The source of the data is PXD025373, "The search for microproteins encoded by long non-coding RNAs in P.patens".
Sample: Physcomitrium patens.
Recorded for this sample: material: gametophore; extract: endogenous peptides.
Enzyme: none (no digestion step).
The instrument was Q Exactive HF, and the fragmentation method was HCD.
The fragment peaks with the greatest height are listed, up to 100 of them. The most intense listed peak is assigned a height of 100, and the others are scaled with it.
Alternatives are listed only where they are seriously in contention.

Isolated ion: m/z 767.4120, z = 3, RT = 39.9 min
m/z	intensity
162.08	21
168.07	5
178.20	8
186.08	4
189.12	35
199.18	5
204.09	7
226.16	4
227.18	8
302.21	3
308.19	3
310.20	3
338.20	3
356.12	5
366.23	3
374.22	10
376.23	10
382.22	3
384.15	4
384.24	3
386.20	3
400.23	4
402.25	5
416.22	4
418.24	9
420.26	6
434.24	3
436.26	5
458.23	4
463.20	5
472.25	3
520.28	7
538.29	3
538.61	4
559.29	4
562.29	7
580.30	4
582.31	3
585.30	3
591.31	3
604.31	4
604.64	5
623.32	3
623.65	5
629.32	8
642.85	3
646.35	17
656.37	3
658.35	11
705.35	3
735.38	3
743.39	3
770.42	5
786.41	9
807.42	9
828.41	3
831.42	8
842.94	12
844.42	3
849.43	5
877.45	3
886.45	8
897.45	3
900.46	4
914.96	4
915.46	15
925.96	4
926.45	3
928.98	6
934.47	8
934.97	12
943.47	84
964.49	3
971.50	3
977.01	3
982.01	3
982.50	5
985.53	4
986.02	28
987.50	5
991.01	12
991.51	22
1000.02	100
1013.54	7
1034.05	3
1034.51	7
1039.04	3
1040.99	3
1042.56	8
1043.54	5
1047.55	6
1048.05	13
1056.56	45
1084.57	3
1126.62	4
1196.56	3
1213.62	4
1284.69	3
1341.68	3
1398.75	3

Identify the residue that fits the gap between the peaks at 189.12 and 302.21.
That is a gap of 113.09, so it matches leucine or isoleucine (L/I) (residue mass 113.08).

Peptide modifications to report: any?
The answer is no.

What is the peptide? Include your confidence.
- AAKSNSVQEAGKINSQASGGLILG: 99%

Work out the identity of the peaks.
{"189.12": "y2", "199.18": "internal LI-CO", "227.18": "internal LI", "302.21": "y3", "386.20": "internal EAGK", "458.23": "b9++", "472.25": "b5", "559.29": "b6", "642.85": "b13++", "658.35": "b7", "743.39": "b15++", "786.41": "b8", "807.42": "b16++", "842.94": "b17++", "877.45": "b18-H2O++", "886.45": "b18++", "897.45": "b9-H2O", "914.96": "b19++", "915.46": "b9", "934.47": "b20-H2O++", "934.97": "b20-NH3++", "943.47": "b20++", "991.01": "b21-H2O++", "991.51": "b21-NH3++", "1000.02": "b21++", "1047.55": "b22-H2O++", "1048.05": "b22-NH3++", "1056.56": "b22++", "1284.69": "b13", "1398.75": "b14"}

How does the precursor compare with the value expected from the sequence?
Referenced to the computed m/z of 767.4117, the error is +0.4 ppm.

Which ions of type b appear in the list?
b5, b6, b7, b8, b9, b13, b14, b15, b16, b17, b18, b19, b20, b21 and b22.

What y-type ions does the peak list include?
y2 and y3.